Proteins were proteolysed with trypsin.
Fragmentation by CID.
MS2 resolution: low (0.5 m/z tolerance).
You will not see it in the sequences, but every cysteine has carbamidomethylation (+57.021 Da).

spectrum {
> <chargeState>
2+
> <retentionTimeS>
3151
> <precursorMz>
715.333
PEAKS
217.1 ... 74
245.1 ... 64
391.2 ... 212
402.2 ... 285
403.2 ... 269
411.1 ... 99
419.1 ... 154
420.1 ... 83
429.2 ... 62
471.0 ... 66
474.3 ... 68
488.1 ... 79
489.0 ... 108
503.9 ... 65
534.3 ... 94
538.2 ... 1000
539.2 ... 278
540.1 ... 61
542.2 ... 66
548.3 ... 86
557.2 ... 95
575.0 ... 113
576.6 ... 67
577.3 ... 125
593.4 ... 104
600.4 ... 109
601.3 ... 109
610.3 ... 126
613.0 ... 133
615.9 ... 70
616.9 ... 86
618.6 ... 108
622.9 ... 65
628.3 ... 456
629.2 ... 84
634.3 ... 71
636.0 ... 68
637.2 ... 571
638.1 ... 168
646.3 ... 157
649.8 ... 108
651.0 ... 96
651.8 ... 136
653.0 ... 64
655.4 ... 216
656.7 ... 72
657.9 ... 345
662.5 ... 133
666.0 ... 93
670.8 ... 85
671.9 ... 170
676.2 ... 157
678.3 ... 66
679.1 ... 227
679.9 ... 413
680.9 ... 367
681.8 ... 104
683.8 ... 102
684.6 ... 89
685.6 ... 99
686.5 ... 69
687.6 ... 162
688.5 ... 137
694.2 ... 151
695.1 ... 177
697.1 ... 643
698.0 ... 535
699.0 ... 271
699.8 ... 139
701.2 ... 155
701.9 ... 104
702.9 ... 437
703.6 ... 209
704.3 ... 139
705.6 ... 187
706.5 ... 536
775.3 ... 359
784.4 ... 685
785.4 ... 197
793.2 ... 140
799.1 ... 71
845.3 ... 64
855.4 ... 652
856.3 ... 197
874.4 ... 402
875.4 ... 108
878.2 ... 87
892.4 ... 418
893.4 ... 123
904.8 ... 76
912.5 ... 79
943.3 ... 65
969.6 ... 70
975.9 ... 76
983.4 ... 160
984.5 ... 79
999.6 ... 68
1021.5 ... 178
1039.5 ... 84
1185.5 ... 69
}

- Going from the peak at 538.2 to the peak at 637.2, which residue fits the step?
  Delta = 99.0; match: valine (V) (residue mass 99.1).

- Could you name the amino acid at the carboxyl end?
  Arginine, R.

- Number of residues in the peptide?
  It contains 12 residues.

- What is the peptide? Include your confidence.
  EDTTQAFVFTDR
Estimated confidence: 0.99
Close rivals: none in contention

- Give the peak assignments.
  391.2 → y3
538.2 → y4
637.2 → y5
784.4 → y6
855.4 → y7
983.4 → y8
1185.5 → y10
593.4 → y10++
245.1 → b2
646.3 → b6
793.2 → b7
892.4 → b8
1039.5 → b9
429.2 → b4-H2O
557.2 → b5-H2O
628.3 → b6-H2O
775.3 → b7-H2O
874.4 → b8-H2O
217.1 → a2
419.1 → a4
706.5 → p-H2O++
539.2 → y4 isotope
638.1 → y5 isotope
785.4 → y6 isotope
856.3 → y7 isotope
893.4 → b8 isotope
984.5 → y8 isotope

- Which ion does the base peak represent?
  m/z 538.2 corresponds to y4, i.e. the last 4 residues (FTDR), charge 1+.

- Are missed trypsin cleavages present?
  No site was missed.